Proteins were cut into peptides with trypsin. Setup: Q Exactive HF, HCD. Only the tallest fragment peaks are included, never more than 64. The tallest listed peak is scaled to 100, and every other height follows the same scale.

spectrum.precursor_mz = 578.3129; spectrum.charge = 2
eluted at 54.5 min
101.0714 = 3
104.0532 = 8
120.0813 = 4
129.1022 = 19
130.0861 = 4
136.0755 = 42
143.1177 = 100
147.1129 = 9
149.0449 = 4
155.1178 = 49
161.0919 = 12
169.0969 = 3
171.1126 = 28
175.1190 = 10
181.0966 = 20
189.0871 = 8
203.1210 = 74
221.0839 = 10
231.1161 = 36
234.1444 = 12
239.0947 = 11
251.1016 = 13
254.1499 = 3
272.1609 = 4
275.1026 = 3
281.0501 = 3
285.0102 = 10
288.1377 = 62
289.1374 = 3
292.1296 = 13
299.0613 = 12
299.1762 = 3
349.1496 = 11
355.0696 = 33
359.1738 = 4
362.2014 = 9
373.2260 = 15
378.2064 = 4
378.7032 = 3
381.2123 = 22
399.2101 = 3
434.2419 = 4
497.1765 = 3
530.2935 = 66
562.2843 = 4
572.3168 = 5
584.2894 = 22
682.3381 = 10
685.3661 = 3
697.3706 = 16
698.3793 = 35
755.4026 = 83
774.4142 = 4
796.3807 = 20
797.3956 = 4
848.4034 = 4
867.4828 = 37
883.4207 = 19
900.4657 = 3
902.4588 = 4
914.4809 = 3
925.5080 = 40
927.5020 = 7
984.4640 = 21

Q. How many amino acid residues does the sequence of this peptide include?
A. Number of residues: 12.

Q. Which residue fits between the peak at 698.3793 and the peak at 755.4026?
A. The interval measures 57.0233 and matches glycine (G), residue mass 57.0215.

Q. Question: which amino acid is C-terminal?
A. Lysine, written K.

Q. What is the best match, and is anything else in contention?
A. VMGIGPAPASQK
Chance of being right: 99%

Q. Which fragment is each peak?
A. 755.4026 [y8], 203.1210 [a2], 530.2935 [y5], 288.1377 [b3], 925.5080 [y10], 231.1161 [b2], 698.3793 [y7], 129.1022 [y1-H2O], 147.1129 [y1], 362.2014 [y3], 104.0532 [imm(M)], 130.0861 [y1-NH3], 378.2064 [y8^2], 359.1738 [internal MGIG], 101.0714 [imm(Q)]

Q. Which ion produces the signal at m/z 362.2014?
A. m/z 362.2014, ion y3, the last 3 residues (SQK), charge 1+.

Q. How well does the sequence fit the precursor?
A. Calculated m/z 578.3132 implies an error of -0.5 ppm.

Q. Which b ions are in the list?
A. b2 and b3.